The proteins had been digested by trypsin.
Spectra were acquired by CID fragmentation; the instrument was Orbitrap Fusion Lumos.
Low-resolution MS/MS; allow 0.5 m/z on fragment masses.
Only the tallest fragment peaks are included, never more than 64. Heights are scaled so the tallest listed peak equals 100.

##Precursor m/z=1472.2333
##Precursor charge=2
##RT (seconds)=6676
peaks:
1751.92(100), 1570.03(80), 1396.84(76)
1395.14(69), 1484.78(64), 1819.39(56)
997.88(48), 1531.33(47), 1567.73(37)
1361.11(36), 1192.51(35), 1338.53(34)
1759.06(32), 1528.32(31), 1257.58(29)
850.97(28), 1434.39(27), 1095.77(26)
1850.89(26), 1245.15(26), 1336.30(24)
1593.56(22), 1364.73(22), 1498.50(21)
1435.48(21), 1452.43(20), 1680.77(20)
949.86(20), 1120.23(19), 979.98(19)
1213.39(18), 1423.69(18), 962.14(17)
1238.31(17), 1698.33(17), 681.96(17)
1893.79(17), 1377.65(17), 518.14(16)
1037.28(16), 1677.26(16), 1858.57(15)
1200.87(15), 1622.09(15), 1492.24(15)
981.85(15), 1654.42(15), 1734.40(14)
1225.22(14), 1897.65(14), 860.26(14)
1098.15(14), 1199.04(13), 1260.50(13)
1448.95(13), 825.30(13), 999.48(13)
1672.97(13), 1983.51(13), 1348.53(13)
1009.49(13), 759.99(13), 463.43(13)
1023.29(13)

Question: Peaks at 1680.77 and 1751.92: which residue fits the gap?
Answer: The spacing of 71.15 matches alanine (A), whose residue mass is 71.04.

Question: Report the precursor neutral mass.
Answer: 2942.452 Da [(m/z − 1.00728) × 2].

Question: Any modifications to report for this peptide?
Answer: Yes; cyclisation to pyroglutamate on the N-terminus.

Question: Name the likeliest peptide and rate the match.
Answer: (pyro)-QMFGAEGFEIVAINDLTSPDMLAHLLK
How sure: 0.99
Competing matches: -

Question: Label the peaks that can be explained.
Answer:
* 825.30 = y7
* 1037.28 = y9
* 1338.53 = y12
* 1567.73 = y14
* 1680.77 = y15
* 1751.92 = y16
* 1850.89 = y17
* 518.14 = b5
* 1192.51 = b11
* 962.14 = b9-H2O
* 1348.53 = a13